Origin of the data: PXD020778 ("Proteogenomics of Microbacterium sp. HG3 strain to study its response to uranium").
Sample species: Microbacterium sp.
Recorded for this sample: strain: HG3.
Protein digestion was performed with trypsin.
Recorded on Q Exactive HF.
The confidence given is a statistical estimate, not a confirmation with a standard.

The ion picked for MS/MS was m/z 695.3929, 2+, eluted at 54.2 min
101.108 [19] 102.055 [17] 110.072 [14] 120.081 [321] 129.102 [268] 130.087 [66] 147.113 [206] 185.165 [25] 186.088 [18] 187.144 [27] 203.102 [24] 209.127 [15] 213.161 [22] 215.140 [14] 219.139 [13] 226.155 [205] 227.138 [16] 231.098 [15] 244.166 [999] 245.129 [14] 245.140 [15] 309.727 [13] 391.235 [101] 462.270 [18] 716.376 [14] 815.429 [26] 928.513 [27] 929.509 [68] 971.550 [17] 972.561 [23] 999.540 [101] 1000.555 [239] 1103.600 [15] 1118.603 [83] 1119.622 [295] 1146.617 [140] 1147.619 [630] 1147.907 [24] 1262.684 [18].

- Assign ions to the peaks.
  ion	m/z
y_1	147.113
y_2	244.166
y_3	391.235
y_4	462.270
b_2	231.098
b_7	815.429
b_8	928.513
b_9	999.540
b_10	1146.617
y_1-H2O	129.102
y_1-NH3	130.087
y_2-H2O	226.155
y_2-NH3	227.138
a_2	203.102
a_9	971.550
internal VI-CO	185.165
internal VI	213.161
internal FP	245.129
immonium K	101.108
immonium E	102.055
immonium F	120.081

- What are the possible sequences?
  1. TESIREVIAFPK - very high

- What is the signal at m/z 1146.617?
  Peak m/z 1146.617 -> b_10: the first 10 residues (TESIREVIAF), charge 1+.

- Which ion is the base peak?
  Peak at m/z 244.166, assigned y_2: the last 2 residues (PK), charge 1+.

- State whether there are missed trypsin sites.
  1 in total, after R5.